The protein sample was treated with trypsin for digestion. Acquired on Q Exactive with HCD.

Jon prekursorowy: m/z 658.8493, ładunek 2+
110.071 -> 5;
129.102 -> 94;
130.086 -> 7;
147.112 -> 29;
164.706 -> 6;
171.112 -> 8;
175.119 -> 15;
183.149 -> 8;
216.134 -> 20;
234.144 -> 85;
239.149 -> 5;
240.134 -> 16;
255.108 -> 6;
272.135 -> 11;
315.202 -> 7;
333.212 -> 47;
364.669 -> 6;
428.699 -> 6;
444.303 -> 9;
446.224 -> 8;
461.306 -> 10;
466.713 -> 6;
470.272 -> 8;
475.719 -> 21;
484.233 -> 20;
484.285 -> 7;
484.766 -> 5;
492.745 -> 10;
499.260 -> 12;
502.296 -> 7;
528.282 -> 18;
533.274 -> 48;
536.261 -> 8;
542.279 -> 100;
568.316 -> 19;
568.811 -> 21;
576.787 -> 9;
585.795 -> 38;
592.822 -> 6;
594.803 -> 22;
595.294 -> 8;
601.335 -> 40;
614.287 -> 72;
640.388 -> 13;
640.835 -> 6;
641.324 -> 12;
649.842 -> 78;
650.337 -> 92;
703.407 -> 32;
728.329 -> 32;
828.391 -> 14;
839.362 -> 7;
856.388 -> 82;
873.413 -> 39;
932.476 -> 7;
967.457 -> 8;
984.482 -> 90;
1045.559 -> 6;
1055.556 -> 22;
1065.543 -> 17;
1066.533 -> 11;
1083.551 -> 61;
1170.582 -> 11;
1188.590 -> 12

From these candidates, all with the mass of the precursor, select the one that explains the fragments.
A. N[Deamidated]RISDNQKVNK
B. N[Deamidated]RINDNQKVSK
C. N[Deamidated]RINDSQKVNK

N[Deamidated]RINDNQKVSK, candidate B. How many b and y ions does each candidate match? 7 for A, 21 for B and 10 for C.

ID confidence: 99%
Matched peaks:
* 129.102 = y1-H2O
* 130.086 = y1-NH3
* 147.112 = y1
* 216.134 = y2-H2O
* 234.144 = y2
* 255.108 = b2-NH3
* 272.135 = b2
* 315.202 = y3-H2O
* 333.212 = y3
* 364.669 = b6++
* 428.699 = b7++
* 461.306 = y4
* 470.272 = int NQKV
* 484.233 = b8-NH3++
* 492.745 = b8++
* 499.260 = b4
* 533.274 = b9-H2O++
* 542.279 = b9++
* 576.787 = b10-H2O++
* 585.795 = b10++
* 592.822 = y10-NH3++
* 601.335 = y10++
* 614.287 = b5
* 649.842 = precursor-H2O++
* 650.337 = precursor-NH3++
* 703.407 = y6
* 728.329 = b6
* 828.391 = a7
* 839.362 = b7-NH3
* 856.388 = b7
* 932.476 = y8
* 967.457 = b8-NH3
* 984.482 = b8
* 1045.559 = y9
* 1055.556 = a9
* 1065.543 = b9-H2O
* 1066.533 = b9-NH3
* 1083.551 = b9
* 1170.582 = b10